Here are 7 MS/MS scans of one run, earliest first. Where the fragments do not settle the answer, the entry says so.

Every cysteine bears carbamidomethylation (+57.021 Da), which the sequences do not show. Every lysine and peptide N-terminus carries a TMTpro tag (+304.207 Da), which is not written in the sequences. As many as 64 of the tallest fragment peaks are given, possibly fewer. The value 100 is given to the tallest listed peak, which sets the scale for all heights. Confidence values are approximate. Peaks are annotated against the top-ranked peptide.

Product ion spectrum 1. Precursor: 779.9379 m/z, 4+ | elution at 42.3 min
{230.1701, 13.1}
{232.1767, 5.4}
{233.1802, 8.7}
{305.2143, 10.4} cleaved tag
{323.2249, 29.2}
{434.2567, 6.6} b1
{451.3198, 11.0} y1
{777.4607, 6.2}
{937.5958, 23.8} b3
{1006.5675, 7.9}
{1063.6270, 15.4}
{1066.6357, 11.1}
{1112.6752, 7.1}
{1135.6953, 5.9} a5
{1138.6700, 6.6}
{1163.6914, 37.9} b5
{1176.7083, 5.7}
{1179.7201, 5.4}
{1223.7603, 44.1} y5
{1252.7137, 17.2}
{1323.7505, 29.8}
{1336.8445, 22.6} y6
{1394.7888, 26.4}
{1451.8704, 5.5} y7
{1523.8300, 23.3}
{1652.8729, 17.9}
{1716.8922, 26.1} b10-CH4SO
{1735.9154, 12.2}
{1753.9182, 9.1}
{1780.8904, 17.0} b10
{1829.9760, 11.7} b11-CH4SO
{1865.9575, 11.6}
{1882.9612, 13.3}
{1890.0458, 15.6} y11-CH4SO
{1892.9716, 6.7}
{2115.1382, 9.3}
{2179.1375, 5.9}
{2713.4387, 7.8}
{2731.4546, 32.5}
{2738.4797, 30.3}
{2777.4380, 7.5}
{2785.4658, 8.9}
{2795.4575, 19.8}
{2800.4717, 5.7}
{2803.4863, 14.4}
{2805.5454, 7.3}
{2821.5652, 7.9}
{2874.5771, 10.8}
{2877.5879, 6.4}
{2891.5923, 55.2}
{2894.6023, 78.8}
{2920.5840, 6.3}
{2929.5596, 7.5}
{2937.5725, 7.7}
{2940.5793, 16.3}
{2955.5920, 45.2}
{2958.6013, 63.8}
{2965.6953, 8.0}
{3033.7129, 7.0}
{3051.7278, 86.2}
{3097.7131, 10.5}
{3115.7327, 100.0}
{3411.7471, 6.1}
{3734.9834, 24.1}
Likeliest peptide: EAKPEPM[Oxidation]EEDLPENKK
Probability: 0.90
Not ruled out: -
Chemical formula: C112[13C]28H230N24[15N]8O43S
Intensity explained: 19%
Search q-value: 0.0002
Residues whose order the peaks leave open: A2-K3, P4-E5, P6-E9, P12-K15

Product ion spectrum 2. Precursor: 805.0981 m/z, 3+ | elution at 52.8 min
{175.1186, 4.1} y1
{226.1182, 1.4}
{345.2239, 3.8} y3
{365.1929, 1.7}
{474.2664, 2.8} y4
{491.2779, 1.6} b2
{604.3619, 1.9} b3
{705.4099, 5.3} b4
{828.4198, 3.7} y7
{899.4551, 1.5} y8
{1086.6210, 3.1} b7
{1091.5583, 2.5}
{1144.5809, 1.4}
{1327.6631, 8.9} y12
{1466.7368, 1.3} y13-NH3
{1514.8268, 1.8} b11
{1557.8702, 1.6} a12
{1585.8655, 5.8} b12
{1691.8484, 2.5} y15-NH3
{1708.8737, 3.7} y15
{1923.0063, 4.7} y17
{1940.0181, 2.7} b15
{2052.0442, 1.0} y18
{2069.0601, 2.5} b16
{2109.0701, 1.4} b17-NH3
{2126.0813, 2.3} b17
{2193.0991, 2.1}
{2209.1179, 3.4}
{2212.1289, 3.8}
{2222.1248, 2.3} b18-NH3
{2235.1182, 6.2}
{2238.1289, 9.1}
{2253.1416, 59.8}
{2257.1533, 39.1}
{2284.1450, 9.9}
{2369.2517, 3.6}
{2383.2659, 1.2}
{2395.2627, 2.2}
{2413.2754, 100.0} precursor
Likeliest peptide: GELTPQRPSPFAPQEEGLR
Probability: 0.99
Not ruled out: -
Chemical formula: C100[13C]7H170N28[15N]2O33
Intensity explained: 54%
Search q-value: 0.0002
Residues whose order the peaks leave open: P5-R7, P8-F11, P13-E15

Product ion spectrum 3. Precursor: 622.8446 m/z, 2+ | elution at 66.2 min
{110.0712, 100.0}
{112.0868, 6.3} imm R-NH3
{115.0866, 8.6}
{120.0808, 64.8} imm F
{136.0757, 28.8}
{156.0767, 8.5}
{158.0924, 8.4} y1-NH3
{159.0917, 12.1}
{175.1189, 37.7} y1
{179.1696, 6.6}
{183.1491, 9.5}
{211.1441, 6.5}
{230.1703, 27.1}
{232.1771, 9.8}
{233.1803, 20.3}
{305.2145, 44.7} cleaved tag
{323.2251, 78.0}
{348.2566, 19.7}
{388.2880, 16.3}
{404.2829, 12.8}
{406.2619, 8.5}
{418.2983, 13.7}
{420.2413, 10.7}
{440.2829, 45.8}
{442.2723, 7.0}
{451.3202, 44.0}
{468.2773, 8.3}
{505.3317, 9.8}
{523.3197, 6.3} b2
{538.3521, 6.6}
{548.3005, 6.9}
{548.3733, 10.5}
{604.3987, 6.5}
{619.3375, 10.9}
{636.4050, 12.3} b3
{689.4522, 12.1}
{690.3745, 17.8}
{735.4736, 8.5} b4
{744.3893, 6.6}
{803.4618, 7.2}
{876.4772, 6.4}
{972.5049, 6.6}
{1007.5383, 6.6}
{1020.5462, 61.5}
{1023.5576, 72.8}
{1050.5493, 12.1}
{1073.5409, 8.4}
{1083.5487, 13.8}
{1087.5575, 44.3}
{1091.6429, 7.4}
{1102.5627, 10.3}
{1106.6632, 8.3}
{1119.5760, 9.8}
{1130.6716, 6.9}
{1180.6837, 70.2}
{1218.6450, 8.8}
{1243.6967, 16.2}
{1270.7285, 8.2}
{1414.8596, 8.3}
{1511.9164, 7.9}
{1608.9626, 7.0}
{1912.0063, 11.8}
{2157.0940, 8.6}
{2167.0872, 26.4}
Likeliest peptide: FAIVM[Oxidation]MGR
Probability: 0.60
Not ruled out: FAIVMM[Oxidation]GR, 0.30
Localization is not certain.

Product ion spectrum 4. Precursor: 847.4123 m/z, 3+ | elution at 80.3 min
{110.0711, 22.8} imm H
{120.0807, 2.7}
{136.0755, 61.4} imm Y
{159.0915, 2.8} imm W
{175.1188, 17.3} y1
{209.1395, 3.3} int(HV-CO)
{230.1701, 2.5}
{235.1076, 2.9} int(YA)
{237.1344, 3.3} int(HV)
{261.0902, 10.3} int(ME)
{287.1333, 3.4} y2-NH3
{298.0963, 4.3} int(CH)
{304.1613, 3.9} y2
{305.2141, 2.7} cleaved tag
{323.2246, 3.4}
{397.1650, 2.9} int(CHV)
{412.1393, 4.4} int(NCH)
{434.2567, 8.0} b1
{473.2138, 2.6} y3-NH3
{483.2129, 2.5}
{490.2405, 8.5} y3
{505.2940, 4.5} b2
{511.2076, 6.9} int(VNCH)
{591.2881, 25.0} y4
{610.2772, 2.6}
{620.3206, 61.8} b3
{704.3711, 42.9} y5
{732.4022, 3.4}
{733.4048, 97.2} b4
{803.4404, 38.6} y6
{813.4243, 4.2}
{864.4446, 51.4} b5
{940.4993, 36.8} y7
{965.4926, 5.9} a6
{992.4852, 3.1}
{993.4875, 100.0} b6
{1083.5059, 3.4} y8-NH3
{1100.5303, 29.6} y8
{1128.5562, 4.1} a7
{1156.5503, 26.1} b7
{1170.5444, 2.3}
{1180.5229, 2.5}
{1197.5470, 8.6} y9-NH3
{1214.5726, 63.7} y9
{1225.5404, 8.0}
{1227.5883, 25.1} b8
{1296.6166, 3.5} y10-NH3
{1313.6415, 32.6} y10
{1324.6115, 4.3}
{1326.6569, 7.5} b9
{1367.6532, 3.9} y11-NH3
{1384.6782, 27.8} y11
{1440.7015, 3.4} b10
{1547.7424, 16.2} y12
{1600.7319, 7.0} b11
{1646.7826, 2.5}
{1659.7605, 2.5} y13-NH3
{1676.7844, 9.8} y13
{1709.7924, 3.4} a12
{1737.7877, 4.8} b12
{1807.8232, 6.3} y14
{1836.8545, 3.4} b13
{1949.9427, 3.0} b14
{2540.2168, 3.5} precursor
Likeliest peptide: EADIMEYAVNCHVITWER
Probability: 0.99
Not ruled out: -
Chemical formula: C105[13C]7H171N27[15N]2O34S2
Intensity explained: 96%
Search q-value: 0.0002
Residues whose order the peaks leave open: none

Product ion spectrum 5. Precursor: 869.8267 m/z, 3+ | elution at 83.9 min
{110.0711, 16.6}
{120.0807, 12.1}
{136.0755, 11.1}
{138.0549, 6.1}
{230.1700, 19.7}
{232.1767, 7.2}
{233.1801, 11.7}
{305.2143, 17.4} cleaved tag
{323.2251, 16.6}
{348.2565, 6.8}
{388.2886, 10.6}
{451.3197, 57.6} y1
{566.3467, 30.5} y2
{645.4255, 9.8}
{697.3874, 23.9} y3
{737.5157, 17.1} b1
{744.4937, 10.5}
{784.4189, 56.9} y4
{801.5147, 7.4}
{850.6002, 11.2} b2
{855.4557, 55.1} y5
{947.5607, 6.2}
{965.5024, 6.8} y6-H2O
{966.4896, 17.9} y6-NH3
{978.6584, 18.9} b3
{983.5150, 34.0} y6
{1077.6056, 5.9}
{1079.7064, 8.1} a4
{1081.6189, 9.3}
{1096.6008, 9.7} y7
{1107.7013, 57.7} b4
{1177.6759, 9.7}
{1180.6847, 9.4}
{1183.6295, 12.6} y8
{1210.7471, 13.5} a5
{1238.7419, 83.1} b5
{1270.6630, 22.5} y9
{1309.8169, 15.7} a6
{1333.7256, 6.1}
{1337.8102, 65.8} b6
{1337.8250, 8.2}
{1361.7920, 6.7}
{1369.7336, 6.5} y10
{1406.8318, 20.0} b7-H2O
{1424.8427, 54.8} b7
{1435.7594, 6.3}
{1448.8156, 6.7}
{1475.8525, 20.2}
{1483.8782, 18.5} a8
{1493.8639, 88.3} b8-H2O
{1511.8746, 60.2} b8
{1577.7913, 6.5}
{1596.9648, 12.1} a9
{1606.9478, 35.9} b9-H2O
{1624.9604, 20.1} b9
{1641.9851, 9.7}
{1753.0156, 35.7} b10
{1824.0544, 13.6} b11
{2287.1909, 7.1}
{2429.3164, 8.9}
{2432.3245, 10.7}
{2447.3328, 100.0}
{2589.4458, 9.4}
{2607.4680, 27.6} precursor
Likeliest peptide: KLQEMVSSIQASMDK
Probability: 0.99
Not ruled out: -
Chemical formula: C94[13C]21H198N22[15N]6O34S2
Intensity explained: 72%
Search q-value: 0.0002
Residues whose order the peaks leave open: none

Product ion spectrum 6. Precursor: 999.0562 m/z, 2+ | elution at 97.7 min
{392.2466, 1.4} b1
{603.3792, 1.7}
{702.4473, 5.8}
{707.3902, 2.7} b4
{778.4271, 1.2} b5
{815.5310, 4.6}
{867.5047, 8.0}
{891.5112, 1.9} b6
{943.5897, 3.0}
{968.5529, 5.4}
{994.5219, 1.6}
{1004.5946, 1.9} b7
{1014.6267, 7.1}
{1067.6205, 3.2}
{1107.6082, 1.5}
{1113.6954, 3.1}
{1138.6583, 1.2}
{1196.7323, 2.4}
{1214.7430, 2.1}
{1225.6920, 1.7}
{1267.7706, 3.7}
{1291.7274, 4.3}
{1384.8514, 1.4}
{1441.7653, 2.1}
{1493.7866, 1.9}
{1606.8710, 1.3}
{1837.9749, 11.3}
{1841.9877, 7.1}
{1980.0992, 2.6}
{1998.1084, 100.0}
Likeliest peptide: SLSDALISLQMVYPR
Probability: 0.90
Not ruled out: -
Chemical formula: C83[13C]7H150N20[15N]2O26S
Intensity explained: 5%
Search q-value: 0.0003
Residues whose order the peaks leave open: L2-D4, S8-R15

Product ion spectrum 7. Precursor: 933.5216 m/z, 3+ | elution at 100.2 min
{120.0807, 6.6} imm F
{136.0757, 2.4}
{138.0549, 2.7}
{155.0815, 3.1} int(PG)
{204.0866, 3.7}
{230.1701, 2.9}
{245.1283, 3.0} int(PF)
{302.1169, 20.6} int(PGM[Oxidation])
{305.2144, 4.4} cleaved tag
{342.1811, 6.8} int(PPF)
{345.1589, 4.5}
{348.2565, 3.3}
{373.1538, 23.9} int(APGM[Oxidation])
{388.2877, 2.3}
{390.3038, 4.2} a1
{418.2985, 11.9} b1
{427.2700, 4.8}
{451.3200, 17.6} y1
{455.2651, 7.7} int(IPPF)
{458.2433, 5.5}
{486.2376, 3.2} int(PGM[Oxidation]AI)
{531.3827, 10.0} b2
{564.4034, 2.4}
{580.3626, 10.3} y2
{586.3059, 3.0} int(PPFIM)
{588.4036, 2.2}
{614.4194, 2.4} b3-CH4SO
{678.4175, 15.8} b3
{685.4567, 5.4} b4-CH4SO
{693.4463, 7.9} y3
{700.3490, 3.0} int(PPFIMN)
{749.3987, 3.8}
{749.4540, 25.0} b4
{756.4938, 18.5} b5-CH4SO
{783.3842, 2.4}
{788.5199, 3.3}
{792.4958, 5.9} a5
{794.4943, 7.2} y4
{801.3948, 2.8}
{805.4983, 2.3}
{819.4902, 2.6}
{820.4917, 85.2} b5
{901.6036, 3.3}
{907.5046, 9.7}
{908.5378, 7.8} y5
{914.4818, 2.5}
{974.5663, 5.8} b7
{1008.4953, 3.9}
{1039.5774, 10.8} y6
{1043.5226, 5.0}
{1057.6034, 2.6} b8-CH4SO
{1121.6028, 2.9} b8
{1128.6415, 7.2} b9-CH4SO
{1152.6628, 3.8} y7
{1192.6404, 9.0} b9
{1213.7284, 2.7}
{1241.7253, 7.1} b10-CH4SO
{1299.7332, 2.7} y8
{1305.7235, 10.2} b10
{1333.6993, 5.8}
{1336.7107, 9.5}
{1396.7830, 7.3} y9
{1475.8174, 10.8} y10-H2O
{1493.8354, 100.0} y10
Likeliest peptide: ILM[Oxidation]AAPGM[Oxidation]AIPPFIMNTLEK
Probability: 0.99
Not ruled out: -
Chemical formula: C115[13C]14H214N24[15N]4O33S3
Intensity explained: 84%
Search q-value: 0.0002
Residues whose order the peaks leave open: P6-G7

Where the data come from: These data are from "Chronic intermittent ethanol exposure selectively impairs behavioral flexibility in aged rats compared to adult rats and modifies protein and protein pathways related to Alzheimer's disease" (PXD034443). Sample origin: Rattus norvegicus. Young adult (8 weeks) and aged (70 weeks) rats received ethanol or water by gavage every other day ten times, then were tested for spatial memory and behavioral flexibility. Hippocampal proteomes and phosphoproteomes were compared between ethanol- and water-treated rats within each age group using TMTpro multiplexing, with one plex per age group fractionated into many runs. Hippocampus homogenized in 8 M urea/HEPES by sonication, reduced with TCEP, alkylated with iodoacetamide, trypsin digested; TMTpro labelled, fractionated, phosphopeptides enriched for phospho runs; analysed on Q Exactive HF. Recorded for this sample: material: hippocampus; time: aged (70 weeks old at start); tmt mix: ethanol gavage and water gavage rats; fraction: 20. Digestion protease: trypsin. Measured on Q Exactive HF.